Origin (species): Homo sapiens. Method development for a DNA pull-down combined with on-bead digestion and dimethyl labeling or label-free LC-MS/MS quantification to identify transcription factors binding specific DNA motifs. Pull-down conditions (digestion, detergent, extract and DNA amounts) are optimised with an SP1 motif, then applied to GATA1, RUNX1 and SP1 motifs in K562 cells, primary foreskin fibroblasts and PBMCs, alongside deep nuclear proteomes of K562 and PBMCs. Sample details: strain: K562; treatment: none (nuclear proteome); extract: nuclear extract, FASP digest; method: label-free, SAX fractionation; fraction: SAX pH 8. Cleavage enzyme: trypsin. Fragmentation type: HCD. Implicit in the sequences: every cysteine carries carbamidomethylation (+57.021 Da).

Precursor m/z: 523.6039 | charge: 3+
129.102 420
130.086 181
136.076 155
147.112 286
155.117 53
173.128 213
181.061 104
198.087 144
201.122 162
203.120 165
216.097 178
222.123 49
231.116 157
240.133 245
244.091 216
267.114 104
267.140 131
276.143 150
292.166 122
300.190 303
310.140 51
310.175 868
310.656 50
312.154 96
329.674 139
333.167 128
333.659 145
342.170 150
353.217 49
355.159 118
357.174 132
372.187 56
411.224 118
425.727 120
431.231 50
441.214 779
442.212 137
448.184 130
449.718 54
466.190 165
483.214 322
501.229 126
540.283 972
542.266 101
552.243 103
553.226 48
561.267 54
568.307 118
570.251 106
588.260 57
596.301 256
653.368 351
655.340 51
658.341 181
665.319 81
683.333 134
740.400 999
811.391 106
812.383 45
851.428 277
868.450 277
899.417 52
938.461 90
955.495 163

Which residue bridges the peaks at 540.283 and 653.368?
The gap is 113.085, which matches leucine or isoleucine (L/I), residue mass 113.084.

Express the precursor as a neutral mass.
In daltons, 1567.790, from (m/z − 1.00728) × 3.

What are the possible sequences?
EKDQLSQSIVMYK
Est. probability: 99%

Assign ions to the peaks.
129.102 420 y1-H2O
130.086 181 y1-NH3
136.076 155 imm Y
147.112 286 y1
155.117 53 ?
173.128 213 LS-CO internal
181.061 104 ?
198.087 144 SQ-H2O internal
201.122 162 LS internal
203.120 165 VM-CO internal
216.097 178 SQ internal
222.123 49 ?
231.116 157 VM internal
240.133 245 b2-H2O
244.091 216 DQ internal
267.114 104 ?
267.140 131 ?
276.143 150 ?
292.166 122 y2-H2O
300.190 303 SIV internal
310.140 51 ?
310.175 868 y2
310.656 50 ?
312.154 96 ?
329.674 139 ?
333.167 128 ?
333.659 145 ?
342.170 150 b6-H2O++
353.217 49 ?
355.159 118 b3-H2O
357.174 132 DQL internal
372.187 56 KDQ internal
411.224 118 ?
425.727 120 y7-H2O++
431.231 50 SIVM internal
441.214 779 y3
442.212 137 ?
448.184 130 ?
449.718 54 b8-H2O++
466.190 165 ?
483.214 322 b4-H2O
501.229 126 b4
540.283 972 y4
542.266 101 ?
552.243 103 ?
553.226 48 ?
561.267 54 ?
568.307 118 ?
570.251 106 ?
588.260 57 ?
596.301 256 b5-H2O
653.368 351 y5
655.340 51 ?
658.341 181 ?
665.319 81 ?
683.333 134 b6-H2O
740.400 999 y6
811.391 106 b7-H2O
812.383 45 b7-NH3
851.428 277 y7-NH3
868.450 277 y7
899.417 52 ?
938.461 90 y8-NH3
955.495 163 y8

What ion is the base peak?
The m/z 740.400 peak is y6, meaning the last 6 residues (SIVMYK), charge 1+.

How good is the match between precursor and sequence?
The deviation from the calculated m/z of 523.6045 is -1.1 ppm.